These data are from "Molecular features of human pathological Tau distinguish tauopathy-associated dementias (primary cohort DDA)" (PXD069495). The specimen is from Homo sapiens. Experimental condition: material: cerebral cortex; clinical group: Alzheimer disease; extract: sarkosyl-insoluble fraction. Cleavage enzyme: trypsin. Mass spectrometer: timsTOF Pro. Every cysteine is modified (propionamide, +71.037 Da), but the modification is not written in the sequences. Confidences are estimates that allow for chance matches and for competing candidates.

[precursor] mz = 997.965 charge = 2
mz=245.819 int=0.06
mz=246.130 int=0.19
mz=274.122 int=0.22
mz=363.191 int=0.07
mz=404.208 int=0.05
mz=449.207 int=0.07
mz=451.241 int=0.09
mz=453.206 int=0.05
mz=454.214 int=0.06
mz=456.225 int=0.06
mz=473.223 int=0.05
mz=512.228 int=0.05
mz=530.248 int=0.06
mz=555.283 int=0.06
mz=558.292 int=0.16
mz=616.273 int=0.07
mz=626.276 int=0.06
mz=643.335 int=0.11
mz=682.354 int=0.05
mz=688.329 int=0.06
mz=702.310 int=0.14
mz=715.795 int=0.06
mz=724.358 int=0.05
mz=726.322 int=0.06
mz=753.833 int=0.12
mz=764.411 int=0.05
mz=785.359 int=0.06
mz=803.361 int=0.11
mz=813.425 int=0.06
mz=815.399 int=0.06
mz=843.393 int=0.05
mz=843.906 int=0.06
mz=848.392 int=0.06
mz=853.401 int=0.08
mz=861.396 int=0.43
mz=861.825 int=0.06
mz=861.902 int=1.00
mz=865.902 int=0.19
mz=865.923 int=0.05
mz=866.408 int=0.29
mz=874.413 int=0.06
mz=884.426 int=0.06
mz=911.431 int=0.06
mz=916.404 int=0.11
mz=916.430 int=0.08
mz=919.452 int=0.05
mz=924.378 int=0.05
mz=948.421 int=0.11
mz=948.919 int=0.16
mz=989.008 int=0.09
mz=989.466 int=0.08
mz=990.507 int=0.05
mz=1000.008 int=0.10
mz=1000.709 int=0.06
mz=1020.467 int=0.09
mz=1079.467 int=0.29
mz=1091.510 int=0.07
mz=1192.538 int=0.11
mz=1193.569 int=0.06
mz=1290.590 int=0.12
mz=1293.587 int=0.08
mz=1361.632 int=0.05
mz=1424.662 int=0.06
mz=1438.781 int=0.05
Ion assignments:
246.130 a2
274.122 b2
454.214 b4-H2O
530.248 int(PTTET)
558.292 y4
702.310 b6
753.833 y12-NH3 2+
785.359 b7-H2O
803.361 b7
861.396 y14 2+
916.404 y7
948.421 y15 2+
948.919 y15 2+ iso1
1079.467 y8
1192.538 y9
1293.587 y10
Best match: VCPTTETIYNDEFYTK 99%
Bond coverage: 7 of 15 | Measured neutral mass: 1993.915 Da